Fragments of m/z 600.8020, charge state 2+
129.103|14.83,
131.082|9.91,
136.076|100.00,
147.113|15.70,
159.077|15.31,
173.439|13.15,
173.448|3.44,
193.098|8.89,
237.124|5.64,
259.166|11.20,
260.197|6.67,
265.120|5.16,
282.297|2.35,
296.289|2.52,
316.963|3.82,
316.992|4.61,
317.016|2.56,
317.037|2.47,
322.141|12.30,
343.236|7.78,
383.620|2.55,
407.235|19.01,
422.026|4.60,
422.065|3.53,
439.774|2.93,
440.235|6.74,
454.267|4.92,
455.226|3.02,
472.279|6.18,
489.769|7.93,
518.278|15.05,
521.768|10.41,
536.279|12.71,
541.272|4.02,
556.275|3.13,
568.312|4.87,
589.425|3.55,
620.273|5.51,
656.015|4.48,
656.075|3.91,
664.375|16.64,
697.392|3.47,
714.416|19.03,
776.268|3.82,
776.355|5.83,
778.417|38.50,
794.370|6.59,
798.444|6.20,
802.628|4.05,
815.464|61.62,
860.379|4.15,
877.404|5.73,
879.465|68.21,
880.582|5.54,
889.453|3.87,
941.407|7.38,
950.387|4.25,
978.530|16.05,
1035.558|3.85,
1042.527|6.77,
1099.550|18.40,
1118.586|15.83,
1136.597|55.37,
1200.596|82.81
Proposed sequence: TGYTNKEM(+15.99)LK
Certainty: 99%
Close rivals: n/a
Modifications: oxidation on M8 | Formula: C51H85N13O18S | Theoretical neutral mass: 1199.5856 Da | Precursor mass error: +3.2 ppm | Bond coverage: 9 of 9
Peak annotations: 136.076 -> imm. Y; 1200.596 -> precursor; 879.465 -> y7; 815.464 -> y7-CH4SO; 778.417 -> y6; 714.416 -> y6-CH4SO; 407.235 -> y3; 1099.550 -> y9; 664.375 -> y5; 978.530 -> y8-CH4SO; 147.113 -> y1; 159.077 -> b2; 129.103 -> y1-H2O; 536.279 -> y4; 322.141 -> b3; 521.768 -> y8 2+; 131.082 -> a2; 489.769 -> y8-CH4SO 2+; 343.236 -> y3-CH4SO; 941.407 -> b8; 1042.527 -> y8; 440.235 -> y7 2+; 260.197 -> y2; 794.370 -> b7; 472.279 -> y4-CH4SO; 776.355 -> b7-H2O; 877.404 -> b8-CH4SO; 237.124 -> YT-CO internal; 265.120 -> YT internal; 541.272 -> y9-H2O 2+; 1035.558 -> y9-CH4SO

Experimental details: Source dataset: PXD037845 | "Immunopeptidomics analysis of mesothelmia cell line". Taxon: Homo sapiens. These are peptides measured without any protease digest. Recorded on Orbitrap Fusion.